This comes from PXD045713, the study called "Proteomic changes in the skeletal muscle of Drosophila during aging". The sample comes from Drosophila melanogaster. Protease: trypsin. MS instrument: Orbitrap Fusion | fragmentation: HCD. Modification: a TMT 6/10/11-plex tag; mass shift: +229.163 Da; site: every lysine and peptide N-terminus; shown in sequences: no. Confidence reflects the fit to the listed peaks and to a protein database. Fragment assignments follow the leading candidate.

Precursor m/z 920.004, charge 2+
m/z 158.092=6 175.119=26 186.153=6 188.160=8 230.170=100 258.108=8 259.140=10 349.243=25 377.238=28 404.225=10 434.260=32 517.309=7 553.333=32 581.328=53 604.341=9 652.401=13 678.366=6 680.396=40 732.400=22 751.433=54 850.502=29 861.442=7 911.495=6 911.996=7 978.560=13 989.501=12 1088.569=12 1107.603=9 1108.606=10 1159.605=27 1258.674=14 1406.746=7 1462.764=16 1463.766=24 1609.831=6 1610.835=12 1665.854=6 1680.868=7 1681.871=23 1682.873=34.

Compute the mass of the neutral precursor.
1837.993 Da, which is the difference m/z − 1.00728 multiplied by 2.

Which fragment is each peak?
175.119 is y1; 404.225 is y4; 517.309 is y5; 604.341 is y6; 732.400 is y7; 861.442 is y8; 989.501 is y9; 1088.569 is y10; 1159.605 is y11; 1258.674 is y12; 1462.764 is y14; 377.238 is b1; 434.260 is b2; 581.328 is b3; 680.396 is b4; 751.433 is b5; 850.502 is b6; 978.560 is b7; 1107.603 is b8; 158.092 is y1-NH3; 259.140 is y2-NH3; 349.243 is a1; 553.333 is a3; 652.401 is a4; 911.495 is parent-NH3++; 258.108 is int. QE; 230.170 is tag ion; 911.996 is parent-NH3++ isotope; 1108.606 is b8 isotope; 1463.766 is y14 isotope

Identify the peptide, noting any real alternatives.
{"FGFVAVQEQSLGATR": "confident"}

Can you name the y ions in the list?
y1, y4, y5, y6, y7, y8, y9, y10, y11, y12 and y14.

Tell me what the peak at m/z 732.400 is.
mz=732.400; ion=y7; description=the last 7 residues (QSLGATR), charge 1+

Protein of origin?
Fatty acid synthase (FASN1, B7Z001), residues 1413 to 1427 (shared; other genes: 1).